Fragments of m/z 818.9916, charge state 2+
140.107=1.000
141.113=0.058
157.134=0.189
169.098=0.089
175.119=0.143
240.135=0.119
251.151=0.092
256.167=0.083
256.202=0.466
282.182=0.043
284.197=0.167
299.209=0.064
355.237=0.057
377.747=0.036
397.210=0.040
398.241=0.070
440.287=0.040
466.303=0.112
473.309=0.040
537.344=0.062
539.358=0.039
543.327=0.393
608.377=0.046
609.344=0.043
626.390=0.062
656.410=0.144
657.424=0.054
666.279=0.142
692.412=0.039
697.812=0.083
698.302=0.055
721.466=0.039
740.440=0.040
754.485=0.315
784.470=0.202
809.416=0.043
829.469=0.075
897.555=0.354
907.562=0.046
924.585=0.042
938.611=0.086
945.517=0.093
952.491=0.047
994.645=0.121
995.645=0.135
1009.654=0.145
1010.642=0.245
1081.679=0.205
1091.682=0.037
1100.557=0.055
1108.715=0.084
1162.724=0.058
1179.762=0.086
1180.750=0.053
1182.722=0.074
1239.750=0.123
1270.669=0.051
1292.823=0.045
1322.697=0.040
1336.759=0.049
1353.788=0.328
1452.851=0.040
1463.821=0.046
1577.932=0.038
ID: K(prop)VNGTAIIQLPSK(prop)R (fairly high, 90%)
Modified residues: propionylation on K1 and propionylation on K13
Molecular formula: C73H129N21O21
Theoretical neutral mass: 1635.9672 Da
Mass error: +0.9 ppm
Cleavages seen: 11 of 13
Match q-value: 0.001
Source protein: Large ribosomal subunit protein uL2m (MRPL2, Q5T653)
Location: 219-232
Residues whose order the peaks leave open: P11-K13
Assigned peaks:
256.202: a2
543.327: y4
897.555: y7
1353.788: y12
1010.642: y8
1081.679: y9
784.470: y6
157.134: a1
284.197: b2
656.410: y5
175.119: y1
1239.750: y11
1182.722: y10
398.241: b3
355.237: internal-IIQ
1336.759: y12-NH3
740.440: b7
1452.851: y13

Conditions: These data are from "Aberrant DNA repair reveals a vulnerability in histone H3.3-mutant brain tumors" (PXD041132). Material from Homo sapiens was analysed. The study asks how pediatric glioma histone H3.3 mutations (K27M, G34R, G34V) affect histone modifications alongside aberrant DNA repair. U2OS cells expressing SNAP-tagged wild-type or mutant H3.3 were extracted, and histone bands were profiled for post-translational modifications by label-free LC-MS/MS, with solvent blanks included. Sample details: strain: U2OS; material: cells (histone gel bands from total extract). Digestion enzyme: trypsin. Which instrument and fragmentation? Q Exactive HF and HCD.